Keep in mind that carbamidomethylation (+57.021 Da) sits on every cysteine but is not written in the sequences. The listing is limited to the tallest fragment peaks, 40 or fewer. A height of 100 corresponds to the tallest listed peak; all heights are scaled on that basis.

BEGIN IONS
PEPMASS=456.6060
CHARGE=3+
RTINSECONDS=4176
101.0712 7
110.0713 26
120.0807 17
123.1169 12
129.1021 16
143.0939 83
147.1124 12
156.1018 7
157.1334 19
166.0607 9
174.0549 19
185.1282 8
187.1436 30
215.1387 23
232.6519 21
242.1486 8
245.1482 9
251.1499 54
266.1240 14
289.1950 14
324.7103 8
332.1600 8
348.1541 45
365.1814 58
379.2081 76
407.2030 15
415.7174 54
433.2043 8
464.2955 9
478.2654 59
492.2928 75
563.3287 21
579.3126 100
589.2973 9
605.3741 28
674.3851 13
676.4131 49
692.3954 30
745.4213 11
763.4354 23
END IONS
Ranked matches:
- LHQLLALTLW(diox)K	probable
PTMs: dioxidation on W10
Chemical formula: C65H106N16O16
Calculated mass: 1366.7973 Da
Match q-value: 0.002
Observed mass: 1366.796 Da
Fragment ions:
579.3126	y4
379.2081	b3
492.2928	b4
478.2654	y3
365.1814	y2
251.1499	b2
676.4131	b6
348.1541	y2-NH3
187.1436	LT-CO internal
692.3954	y5
605.3741	b5
110.0713	imm(H)
763.4354	y6
215.1387	LT internal
157.1334	LA-CO internal
129.1021	y1-H2O
266.1240	HQ internal
674.3851	y5-H2O
147.1124	y1
745.4213	y6-H2O
464.2955	a4
332.1600	LW(diox) internal
433.2043	TLW(diox) internal
242.1486	QL internal
185.1282	LA internal
101.0712	imm(Q)

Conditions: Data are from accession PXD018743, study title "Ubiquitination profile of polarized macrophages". Biological source: Mus musculus. Protein cleavage by trypsin. The instrument was Q Exactive, and the fragmentation method was HCD.